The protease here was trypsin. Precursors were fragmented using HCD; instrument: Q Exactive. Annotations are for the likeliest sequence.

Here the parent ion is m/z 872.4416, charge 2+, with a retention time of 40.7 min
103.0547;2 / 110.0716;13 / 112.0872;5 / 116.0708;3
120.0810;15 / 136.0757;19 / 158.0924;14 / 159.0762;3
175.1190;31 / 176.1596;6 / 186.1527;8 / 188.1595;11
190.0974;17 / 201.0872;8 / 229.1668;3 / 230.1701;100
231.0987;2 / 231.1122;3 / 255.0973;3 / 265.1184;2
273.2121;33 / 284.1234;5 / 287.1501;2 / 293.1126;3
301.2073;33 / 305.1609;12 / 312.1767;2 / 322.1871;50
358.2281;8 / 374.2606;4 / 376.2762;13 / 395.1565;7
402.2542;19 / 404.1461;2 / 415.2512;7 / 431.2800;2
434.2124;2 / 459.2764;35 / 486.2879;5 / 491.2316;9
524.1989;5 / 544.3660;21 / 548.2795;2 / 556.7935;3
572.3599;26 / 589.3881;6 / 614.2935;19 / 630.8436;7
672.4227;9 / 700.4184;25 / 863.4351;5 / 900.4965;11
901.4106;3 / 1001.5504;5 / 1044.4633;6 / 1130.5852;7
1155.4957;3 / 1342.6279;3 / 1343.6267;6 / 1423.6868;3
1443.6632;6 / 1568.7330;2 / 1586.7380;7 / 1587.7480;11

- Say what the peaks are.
  y1+ (175.1190), y2+ (322.1871), y4+ (614.2935), y7+ (901.4106), y8+ (1044.4633), y11+ (1342.6279), y12+ (1443.6632), b1+ (301.2073), b2+ (402.2542), b3+ (459.2764), b4+ (572.3599), b5+ (700.4184), b7+ (900.4965), b8+ (1001.5504), b9+ (1130.5852), y1-NH3+ (158.0924), y2-NH3+ (305.1609), y9-NH3+ (1155.4957), a1+ (273.2121), a2+ (374.2606), a3+ (431.2800), a4+ (544.3660), a5+ (672.4227), p-H2O++ (863.4351), int(TG) (159.0762), int(E[+14.0157]G) (201.0872), int(TE) (231.0987), int(EY-CO) (265.1184), int(EY) (293.1126), R-NH3 immonium (112.0872), F immonium (120.0810), Y immonium (136.0757), intact tag (230.1701)

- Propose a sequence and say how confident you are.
  [+229.1629]-ATGLQE[+14.0157]GTEYEFR
Probability: 90%

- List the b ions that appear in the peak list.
  b1, b2, b3, b4, b5, b7, b8 and b9.

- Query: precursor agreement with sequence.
  The calculated value is m/z 872.4412, and the resulting error is +0.5 ppm.